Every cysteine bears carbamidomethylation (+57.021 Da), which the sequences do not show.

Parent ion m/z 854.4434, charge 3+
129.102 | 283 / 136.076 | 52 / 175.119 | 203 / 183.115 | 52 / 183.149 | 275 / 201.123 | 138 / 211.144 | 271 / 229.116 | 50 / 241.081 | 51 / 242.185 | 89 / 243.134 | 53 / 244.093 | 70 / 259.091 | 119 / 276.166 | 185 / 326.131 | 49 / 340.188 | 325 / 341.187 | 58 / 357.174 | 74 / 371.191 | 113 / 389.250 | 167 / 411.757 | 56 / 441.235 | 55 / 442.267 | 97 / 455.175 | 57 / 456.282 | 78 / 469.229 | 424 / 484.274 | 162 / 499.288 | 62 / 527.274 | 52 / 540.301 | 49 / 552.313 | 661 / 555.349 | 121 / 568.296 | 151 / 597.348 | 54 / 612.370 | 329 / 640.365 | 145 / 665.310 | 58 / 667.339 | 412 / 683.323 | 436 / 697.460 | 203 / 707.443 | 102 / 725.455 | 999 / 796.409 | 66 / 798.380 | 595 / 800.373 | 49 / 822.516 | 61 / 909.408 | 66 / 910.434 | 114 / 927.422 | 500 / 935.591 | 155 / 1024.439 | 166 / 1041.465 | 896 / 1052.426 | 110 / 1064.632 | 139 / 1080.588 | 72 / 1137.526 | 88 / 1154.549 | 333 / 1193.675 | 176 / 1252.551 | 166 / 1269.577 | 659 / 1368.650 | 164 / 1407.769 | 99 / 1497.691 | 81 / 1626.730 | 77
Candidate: LKAELGIPLEEVDLNEMDYLTR
Certainty: very high, 99%
Modifications: none
Molecular formula: C113H185N27O38S
Calculated mass: 2560.3095 Da
Precursor error: -0.4 ppm
Cleavages seen: 19 of 21
Source protein: Isopentenyl-diphosphate Delta-isomerase 1 (Idi1, P58044)
Measured neutral mass: 2560.308 Da
Order not shown by the fragments: L1-K2, A3-E4
Assignments: b7 725.455, y8 1041.465, y4 552.313, y10 1269.577, y6 798.380, y7 927.422, internal-PLEEVD 683.323, internal-PLEE 469.229, y5 667.339, y9 1154.549, b6 612.370, internal-PLE 340.188, internal-IP-CO 183.149, internal-IP 211.144, y1 175.119, a7 697.460, y2 276.166, b11 1193.675, y3 389.250, y10-NH3 1252.551, y8-NH3 1024.439, y11 1368.650, b9 935.591, internal-PLEEV 568.296, b10 1064.632, internal-EV-CO 201.123, b5 555.349, internal-EE 259.091, internal-AELG 371.191, b7-H2O 707.443, b13 1407.769, b4 442.267, b2 242.185, y9-NH3 1137.526, y12 1497.691, y13 1626.730, internal-LNE 357.174, internal-NE 244.093, y7-H2O 909.408, b8++ 411.757, b11++ 597.348, internal-EL 243.134, Y immonium 136.076, internal-EE-H2O 241.081, internal-EV 229.116

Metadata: The sample under study is from Mus musculus. Proteolysis: trypsin. MS2 spectra: HCD, acquired on Orbitrap Exploris 480.